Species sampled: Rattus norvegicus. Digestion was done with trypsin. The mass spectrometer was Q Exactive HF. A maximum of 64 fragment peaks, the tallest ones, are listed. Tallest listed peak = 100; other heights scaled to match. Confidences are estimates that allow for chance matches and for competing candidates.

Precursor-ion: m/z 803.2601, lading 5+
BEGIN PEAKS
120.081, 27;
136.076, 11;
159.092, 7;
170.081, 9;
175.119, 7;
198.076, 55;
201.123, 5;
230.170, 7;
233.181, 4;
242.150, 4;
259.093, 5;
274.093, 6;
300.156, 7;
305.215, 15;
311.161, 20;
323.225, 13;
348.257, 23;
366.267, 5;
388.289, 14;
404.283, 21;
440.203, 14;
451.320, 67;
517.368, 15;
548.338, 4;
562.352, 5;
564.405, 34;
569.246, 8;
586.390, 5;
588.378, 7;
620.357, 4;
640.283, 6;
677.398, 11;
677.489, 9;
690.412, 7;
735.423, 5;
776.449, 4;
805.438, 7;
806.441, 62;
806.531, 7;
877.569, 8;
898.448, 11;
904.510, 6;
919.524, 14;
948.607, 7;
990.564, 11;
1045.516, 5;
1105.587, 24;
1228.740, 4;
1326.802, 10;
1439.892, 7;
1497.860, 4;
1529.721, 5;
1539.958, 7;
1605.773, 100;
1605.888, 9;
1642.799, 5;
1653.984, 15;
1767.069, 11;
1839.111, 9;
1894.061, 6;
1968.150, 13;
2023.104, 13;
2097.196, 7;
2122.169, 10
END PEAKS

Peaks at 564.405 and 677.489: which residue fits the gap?
gap=113.084; residue=leucine or isoleucine (L/I); residue mass=113.084

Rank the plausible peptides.
(tmtpro)-VLC(cam)ELADLQDK(tmtpro)EVGDGTTSVVIIAAELLK(tmtpro)
Confidence in the match: very strong

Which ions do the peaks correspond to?
300.156 = internal LAD; 305.215 = whole tag; 404.283 = b1; 451.320 = y1; 517.368 = b2; 564.405 = y2; 677.398 = b3; 677.489 = y3; 776.449 = internal DK(tmtpro)EV; 805.438 = internal QDK(tmtpro)E; 806.441 = b4; 806.531 = y4; 877.569 = y5; 919.524 = b5; 948.607 = y6; 990.564 = b6; 1105.587 = b7; 1894.061 = b11; 2023.104 = b12; 2122.169 = b13

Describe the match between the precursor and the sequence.
Error in ppm: +0.1 (calculated m/z 803.2600).